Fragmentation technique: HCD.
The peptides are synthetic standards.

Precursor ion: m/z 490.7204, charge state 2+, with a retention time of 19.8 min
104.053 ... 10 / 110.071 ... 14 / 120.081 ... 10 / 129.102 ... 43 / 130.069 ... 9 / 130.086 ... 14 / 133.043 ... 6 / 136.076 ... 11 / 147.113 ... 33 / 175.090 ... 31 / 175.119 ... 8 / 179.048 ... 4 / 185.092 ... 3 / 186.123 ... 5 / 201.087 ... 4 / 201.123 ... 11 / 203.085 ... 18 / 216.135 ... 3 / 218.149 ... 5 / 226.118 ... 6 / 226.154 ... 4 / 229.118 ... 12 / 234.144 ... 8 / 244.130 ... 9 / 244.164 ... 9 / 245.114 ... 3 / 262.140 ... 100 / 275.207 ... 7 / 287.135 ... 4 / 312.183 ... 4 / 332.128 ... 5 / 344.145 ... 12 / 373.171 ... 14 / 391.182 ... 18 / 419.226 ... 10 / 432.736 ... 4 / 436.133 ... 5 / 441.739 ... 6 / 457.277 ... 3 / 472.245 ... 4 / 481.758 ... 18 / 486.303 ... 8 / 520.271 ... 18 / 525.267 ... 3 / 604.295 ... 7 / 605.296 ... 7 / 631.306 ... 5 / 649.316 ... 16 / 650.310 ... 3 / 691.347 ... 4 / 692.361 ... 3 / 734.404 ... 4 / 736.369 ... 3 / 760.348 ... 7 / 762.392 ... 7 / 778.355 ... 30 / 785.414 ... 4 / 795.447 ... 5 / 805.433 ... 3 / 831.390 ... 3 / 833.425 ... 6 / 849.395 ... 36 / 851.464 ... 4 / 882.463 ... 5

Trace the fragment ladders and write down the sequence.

A precursor at m/z 490.7204 with charge 2+ means a neutral mass of 979.426 Da.

y series | from C-terminus | start H2O + H+ (19.018):
y1 147.113: +128.095 = K
y2 234.144: +87.031 = S
y4 419.226: +185.082 = a mass that would fit A + N, or G + Q
y5 520.271: +101.045 = T
y6 649.316: +129.045 = E
y7 778.355: +129.039 = E
y8 849.395: +71.040 = A
Last y ion to whole peptide (MH+): 131.04 = M

b ions in order from the N-terminus, measured from a proton (1.007):
b2 203.085: +202.078 = a mass that would fit A + M, or D + S, or T + T
b3 332.128: +129.043 = E

Putting the steps together: MAEET<gap 185.082>SK. This is not a full sequence.

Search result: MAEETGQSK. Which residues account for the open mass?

185.082 Da is GQ, whose residues add up to 185.080.
The peptide's calculated mass is 979.428 Da.

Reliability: 99%
Peak annotations:
- 104.053: imm M
- 129.102: y1-H2O
- 130.086: y1-NH3
- 147.113: y1
- 175.090: a2
- 203.085: b2
- 216.135: y2-H2O
- 234.144: y2
- 287.135: int(TGQ)
- 332.128: b3
- 419.226: y4
- 520.271: y5
- 631.306: y6-H2O
- 649.316: y6
- 760.348: y7-H2O
- 778.355: y7
- 831.390: y8-H2O
- 849.395: y8